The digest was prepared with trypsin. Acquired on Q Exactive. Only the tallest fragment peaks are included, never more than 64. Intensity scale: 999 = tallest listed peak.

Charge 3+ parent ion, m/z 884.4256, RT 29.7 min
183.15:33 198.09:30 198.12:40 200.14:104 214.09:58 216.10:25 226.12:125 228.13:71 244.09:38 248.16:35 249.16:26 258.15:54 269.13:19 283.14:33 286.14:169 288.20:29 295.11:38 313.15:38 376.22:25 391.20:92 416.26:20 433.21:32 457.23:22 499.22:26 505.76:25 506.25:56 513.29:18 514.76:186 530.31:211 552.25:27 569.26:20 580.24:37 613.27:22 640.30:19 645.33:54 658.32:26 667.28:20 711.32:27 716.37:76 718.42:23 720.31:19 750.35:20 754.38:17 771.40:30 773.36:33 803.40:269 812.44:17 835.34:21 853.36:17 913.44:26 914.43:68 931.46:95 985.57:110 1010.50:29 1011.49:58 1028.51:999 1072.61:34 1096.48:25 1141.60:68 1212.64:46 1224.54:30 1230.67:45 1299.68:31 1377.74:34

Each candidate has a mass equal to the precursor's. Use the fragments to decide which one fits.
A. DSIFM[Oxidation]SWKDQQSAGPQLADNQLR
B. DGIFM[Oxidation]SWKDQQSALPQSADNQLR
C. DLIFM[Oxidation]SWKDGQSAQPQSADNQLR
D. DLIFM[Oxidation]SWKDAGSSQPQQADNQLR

Option B, DGIFM[Oxidation]SWKDQQSALPQSADNQLR. Matched b and y ions: 5 for A, 18 for B, 9 for C and 5 for D.

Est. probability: 0.99
Explained peaks: 1028.51 y9; 803.40 y7; 530.31 y4; 514.76 y9^2; 286.14 b3; 226.12 int. PQ; 931.46 y8; 716.37 y6; 914.43 y8-17; 1141.60 y10; 1011.49 y9-17; 506.25 y9-17^2; 258.15 a3; 645.33 y5; 1212.64 y11; 198.12 int. PQ-28; 244.09 int. DQ; 313.15 int. PQS; 295.11 int. FM[Oxidation]; 580.24 b5; 1299.68 y12; 198.09 int. QS-18; 1224.54 b10; 1010.50 y9-18; 288.20 y2; 552.25 a5; 711.32 b12-18^2; 499.22 int. PQSAD; 505.76 y9-18^2; 1096.48 b9; 216.10 int. QS; 457.23 y8-18^2; 835.34 b7-18; 667.28 b6; 416.26 y3; 853.36 b7